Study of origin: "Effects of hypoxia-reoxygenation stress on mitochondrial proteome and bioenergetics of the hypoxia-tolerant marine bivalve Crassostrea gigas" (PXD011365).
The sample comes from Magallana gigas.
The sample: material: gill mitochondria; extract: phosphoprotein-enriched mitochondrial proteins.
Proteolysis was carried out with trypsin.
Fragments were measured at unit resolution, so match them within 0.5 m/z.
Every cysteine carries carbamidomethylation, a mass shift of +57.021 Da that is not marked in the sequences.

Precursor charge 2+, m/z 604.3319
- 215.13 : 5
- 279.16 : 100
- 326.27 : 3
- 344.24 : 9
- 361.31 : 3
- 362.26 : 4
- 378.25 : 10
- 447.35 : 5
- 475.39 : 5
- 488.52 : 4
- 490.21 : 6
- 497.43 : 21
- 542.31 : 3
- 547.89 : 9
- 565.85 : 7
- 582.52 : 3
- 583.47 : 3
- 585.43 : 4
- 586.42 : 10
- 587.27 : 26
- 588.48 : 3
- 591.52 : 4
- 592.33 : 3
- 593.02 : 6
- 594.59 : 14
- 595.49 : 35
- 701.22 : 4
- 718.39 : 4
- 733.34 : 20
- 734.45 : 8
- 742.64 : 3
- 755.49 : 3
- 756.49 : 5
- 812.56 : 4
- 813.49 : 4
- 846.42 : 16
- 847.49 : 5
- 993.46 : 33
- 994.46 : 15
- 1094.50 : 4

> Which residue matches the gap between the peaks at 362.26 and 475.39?
The residue mass of leucine or isoleucine (L/I) is 113.08, which matches the gap of 113.13.

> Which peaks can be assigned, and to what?
361.31 y3 | 490.21 y4 | 733.34 y6 | 846.42 y7 | 993.46 y8 | 497.43 y8^2 | 1094.50 y9 | 547.89 y9^2 | 215.13 b2 | 362.26 b3 | 475.39 b4 | 718.39 b6 | 587.27 y5-H2O | 585.43 b5-H2O | 586.42 b5-NH3 | 447.35 a4 | 344.24 y3-NH3 or b3-H2O | 595.49 precursor-H2O^2 | 734.45 y6 13C | 994.46 y8 13C

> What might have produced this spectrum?
1. ITFLQDETLK	secure

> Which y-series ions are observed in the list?
y3, y4, y6, y7, y8 and y9.

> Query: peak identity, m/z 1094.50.
At m/z 1094.50 the ion is y9, which denotes the last 9 residues (TFLQDETLK), charge 1+.

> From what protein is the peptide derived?
Guanylate cyclase (A0A8W8KH12), residues 964 to 973; number of other genes with the same peptide: 3.